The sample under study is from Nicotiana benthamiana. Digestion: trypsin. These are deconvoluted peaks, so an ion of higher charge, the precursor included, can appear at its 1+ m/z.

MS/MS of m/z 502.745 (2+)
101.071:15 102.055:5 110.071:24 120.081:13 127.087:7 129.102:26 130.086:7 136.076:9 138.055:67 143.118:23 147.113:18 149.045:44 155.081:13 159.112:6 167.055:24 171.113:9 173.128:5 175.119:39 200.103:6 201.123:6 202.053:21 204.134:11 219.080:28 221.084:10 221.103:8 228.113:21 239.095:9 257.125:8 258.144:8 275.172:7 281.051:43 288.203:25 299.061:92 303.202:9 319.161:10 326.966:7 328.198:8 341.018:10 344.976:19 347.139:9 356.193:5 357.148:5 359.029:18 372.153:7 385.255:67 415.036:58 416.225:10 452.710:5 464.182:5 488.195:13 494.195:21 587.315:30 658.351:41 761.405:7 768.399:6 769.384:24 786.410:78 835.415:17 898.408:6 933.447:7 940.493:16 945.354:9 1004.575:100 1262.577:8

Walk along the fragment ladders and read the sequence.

The precursor m/z of 502.745 at charge 2+ translates to a neutral mass of 1003.475 Da.

y series, C-terminal end first, starting from the mass of water plus a proton (19.018):
y1 175.119: +156.101 = R
y2 288.203: +113.084 = L/I
y3 385.255: +97.052 = P
y5 587.315: +202.060 = possibly A + M, or D + S
y6 658.351: +71.036 = A
y7 786.410: +128.059 = Q
y8 933.447: +147.037 = M(+15.99)
From the final y ion to the whole peptide (MH+): 71.04 = A

b series, N-terminal residue first, counted from a proton (1.007):
b2 219.080: +218.073 = possibly A + M(+15.99), or M + S
b3 347.139: +128.059 = Q

That gives AM(ox)QA[202.060]PLR; these steps do not settle the rest. Mass does not tell L from I, so L stands for either.

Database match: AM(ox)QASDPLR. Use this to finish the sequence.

SD accounts for the 202.060 gap (calc. 202.059).
Whole peptide: calculated 1003.476 Da, measured 1003.475.

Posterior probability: 99%
Fragment annotation: 175.119 [y1], 288.203 [y2], 385.255 [y3], 587.315 [y5], 658.351 [y6], 786.410 [y7], 933.447 [y8], 219.080 [b2], 347.139 [b3], 768.399 [y7-H2O], 769.384 [y7-NH3], 155.081 [b2-CH4SO], 101.071 [imm(Q)]